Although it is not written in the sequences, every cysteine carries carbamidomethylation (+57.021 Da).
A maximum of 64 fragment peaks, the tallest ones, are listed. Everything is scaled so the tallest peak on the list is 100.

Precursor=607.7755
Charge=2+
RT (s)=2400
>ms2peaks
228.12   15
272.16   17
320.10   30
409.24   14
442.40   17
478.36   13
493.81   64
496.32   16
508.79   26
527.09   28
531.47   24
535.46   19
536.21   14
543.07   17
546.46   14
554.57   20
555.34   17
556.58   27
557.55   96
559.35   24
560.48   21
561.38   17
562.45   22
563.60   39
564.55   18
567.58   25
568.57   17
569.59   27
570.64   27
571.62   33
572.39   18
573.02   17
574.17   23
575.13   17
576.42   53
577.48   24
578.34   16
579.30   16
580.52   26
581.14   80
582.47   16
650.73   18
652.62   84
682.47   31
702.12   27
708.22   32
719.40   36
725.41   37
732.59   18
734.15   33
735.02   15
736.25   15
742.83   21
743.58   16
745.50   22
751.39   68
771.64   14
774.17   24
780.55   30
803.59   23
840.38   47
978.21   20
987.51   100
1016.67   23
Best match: unassigned
Measured neutral mass: 1213.536 Da

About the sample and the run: Species in the dataset: Mus musculus and Rattus norvegicus. The sample: material: brain membrane fraction; treatment: affinity purification with anti-RTN4R; method: Orbitrap Elite, CID top10. Protease for the digest: trypsin. Fragment tolerance: 0.5 m/z.